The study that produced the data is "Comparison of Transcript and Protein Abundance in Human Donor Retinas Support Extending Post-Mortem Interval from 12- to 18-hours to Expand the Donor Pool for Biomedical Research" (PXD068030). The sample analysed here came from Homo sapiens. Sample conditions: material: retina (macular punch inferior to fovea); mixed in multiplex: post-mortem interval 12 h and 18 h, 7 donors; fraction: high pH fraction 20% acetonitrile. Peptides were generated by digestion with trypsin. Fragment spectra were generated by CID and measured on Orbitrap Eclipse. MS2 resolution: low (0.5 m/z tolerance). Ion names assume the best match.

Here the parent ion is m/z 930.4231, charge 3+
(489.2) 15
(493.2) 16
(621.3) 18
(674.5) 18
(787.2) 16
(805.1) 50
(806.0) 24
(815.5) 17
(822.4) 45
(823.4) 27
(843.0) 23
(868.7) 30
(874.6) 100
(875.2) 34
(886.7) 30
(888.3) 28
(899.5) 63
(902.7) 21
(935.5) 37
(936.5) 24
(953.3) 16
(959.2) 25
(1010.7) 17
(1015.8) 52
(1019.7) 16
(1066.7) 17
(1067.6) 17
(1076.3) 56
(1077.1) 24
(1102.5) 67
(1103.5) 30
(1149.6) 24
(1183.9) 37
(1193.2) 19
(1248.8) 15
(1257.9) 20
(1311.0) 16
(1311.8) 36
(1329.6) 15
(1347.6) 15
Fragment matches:
m/z 493.2: y5+
m/z 621.3: y6+ +Q
m/z 1066.7: y11+
m/z 822.4: b4+
m/z 935.5: b5+ +L
m/z 1347.6: b8+ +PEW
m/z 674.5: b8++
m/z 805.1: b10++ +NF
m/z 1019.7: b15-H2O++
m/z 1076.3: b16-H2O++
m/z 1183.9: b18-H2O++
m/z 823.4: b4+ isotope
m/z 936.5: b5+ isotope
Plausible peptides:
* (tmtpro)-C(cam)VEELPEWNFDGSSTLQSEGSN | 90%
Backbone bonds with an ion: 7 of 21
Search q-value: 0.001
Neutral mass: 2788.247 Da
Cleavage: one end was not made by the enzyme
Stretches of unproven order: C1-E4, P6-W8, N9-F10, G12-L16, S18-N22